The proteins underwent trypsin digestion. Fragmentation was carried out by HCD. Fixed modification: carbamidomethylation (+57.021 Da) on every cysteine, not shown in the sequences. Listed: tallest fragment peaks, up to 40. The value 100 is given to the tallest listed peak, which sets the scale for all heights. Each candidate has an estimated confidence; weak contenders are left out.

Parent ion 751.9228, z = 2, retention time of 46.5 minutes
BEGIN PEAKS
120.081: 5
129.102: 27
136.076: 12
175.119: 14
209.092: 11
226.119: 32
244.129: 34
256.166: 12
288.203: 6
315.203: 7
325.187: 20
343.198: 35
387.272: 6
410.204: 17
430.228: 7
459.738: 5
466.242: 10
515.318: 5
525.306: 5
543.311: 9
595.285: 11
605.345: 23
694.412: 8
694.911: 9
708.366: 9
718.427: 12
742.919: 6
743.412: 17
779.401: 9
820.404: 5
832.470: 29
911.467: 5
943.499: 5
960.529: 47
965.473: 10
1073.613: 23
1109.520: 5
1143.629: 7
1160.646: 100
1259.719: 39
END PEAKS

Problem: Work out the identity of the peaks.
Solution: 175.119 y1, 226.119 b2-H2O, 244.129 b2, 288.203 y2, 315.203 a3, 325.187 b3-H2O, 343.198 b3, 387.272 y3, 430.228 b4, 515.318 a5, 525.306 b5-H2O, 543.311 b5, 605.345 y5, 694.412 y12²⁺, 694.911 y12²⁺+i, 718.427 y6, 742.919 precursor-H2O²⁺, 743.412 precursor-NH3²⁺, 832.470 y7, 943.499 y8-NH3, 960.529 y8, 1073.613 y9, 1143.629 y10-NH3, 1160.646 y10, 1259.719 y11

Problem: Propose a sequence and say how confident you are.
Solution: N[Deamidated]KVSLQNLSMVLR
Confidence in the match: 0.99